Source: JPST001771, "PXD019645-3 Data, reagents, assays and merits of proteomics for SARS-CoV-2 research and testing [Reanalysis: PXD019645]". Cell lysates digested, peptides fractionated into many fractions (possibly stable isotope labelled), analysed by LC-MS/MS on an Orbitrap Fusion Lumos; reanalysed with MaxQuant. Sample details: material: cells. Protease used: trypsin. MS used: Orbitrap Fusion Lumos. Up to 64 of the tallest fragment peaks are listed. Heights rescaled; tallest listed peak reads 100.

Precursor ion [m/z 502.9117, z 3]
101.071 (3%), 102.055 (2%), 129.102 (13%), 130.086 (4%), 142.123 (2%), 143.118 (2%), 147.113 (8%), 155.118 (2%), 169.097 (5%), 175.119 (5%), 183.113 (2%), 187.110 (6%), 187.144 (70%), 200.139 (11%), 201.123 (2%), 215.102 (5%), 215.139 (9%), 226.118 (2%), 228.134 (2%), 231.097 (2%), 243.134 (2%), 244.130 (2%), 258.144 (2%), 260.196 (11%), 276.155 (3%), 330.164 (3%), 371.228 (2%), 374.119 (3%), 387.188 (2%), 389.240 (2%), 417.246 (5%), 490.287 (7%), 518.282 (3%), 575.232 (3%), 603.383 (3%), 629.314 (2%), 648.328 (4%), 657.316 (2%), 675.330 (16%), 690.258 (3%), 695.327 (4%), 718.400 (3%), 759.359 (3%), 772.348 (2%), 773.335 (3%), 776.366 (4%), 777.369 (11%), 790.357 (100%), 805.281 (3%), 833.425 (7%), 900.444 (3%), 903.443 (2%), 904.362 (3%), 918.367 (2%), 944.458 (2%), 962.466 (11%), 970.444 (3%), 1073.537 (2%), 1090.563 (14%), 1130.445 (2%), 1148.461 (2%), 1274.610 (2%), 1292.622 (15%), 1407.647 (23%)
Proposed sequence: VDSDKEDDITELK, probability 0.99
Mods: none
Molecular formula: C62H103N15O28
Measured neutral mass: 1505.713 Da
Order not fixed by the main ion series: S3-D4
Peak annotations:
102.055 → imm(E)
129.102 → y1-H2O+
130.086 → y1-NH3+
147.113 → y1+
187.110 → a2+
215.102 → b2+
260.196 → y2+
330.164 → internal DIT
371.228 → y3-H2O+
389.240 → y3+
490.287 → y4+
695.327 → y12-H2O++
718.400 → y6+
833.425 → y7+
904.362 → b8+
944.458 → y8-H2O+
962.466 → y8+
1073.537 → y9-NH3+
1090.563 → y9+
1274.610 → y11-H2O+
1292.622 → y11+
1407.647 → y12+